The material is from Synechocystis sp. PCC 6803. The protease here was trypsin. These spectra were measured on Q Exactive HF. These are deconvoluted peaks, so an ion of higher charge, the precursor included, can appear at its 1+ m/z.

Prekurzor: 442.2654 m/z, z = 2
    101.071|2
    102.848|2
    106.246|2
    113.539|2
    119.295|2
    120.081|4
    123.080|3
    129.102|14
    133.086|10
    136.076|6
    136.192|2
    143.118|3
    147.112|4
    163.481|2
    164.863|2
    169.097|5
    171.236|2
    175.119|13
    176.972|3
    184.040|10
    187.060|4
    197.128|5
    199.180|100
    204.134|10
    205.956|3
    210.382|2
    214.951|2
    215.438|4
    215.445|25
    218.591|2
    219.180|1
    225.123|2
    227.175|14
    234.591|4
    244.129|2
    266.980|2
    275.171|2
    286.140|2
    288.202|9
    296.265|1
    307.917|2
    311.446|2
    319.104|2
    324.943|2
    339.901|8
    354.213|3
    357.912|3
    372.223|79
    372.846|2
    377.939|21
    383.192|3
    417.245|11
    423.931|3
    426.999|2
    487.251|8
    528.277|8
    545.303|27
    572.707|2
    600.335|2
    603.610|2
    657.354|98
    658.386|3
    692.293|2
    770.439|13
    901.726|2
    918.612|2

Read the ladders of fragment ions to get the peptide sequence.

Since the precursor at m/z 442.2654 has charge 2+, its neutral mass is 882.516 Da.

y-ion series, C-terminus onward, starting at 19.018 (water plus a proton):
y1 147.112: +128.094 = K
y2 204.134: +57.022 = G
y3 275.171: +71.037 = A
y4 372.223: +97.052 = P
y5 487.251: +115.028 = D
y6 600.335: +113.084 = L/I
y7 657.354: +57.019 = G
y8 770.439: +113.085 = L/I
From the last y ion to the whole peptide (MH+): 113.08 = L/I

Sequence matched: IIGIDPAGK (theoretical mass 882.517 Da). The ladders do not distinguish L from I.

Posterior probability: 99%
Matched peaks:
199.180  a2
657.354  y7
372.223  y4
129.102  y1-H2O
227.175  b2
770.439  y8
204.134  y2
487.251  y5
169.097  internal PA
147.112  y1
354.213  y4-H2O
383.192  internal GIDP
275.171  y3
244.129  y5^2
600.335  y6
286.140  internal GID